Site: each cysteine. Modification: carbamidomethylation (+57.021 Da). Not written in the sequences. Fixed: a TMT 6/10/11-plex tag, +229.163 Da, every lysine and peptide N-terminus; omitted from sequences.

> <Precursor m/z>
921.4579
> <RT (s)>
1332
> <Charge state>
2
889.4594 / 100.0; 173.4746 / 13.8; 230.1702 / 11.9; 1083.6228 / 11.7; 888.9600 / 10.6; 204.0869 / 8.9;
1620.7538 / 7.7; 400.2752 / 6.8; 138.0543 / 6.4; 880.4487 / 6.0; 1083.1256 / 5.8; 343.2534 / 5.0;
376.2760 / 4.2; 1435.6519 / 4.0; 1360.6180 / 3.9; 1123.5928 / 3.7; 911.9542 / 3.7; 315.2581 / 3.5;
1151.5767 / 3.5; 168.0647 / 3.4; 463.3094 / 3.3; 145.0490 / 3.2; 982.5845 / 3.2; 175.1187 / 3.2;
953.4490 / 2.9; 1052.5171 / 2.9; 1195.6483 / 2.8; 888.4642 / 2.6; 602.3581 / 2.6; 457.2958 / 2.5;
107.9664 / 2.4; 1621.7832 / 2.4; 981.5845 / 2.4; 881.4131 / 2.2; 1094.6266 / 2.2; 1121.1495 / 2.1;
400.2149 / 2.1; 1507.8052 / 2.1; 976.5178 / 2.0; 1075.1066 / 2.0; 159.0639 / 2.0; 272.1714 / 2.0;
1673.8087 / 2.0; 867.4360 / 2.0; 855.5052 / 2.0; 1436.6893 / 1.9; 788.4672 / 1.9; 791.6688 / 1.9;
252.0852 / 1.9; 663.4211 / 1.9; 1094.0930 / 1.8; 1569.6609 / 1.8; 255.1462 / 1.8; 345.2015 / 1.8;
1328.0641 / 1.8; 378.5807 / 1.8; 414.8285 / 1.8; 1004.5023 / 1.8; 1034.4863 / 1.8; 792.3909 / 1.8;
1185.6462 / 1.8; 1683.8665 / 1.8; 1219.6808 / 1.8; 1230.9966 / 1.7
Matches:
1) LGW(ox)TADYVM(ox)ANSPR - 0.75
Neutral mass: 1840.901 Da
Peak assignments:
175.1187 → y1
230.1702 → intact tag
255.1462 → y2-NH3
272.1714 → y2
315.2581 → a1
343.2534 → b1
400.2752 → b2
889.4594 → b6
953.4490 → y8
1052.5171 → b7
1435.6519 → y13-CH4SO

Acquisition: Sample: Chlamydomonas reinhardtii. Experimental condition: material: extracellular vesicles from culture medium. The digesting enzyme was trypsin. Recorded with HCD fragmentation (instrument: Orbitrap Fusion).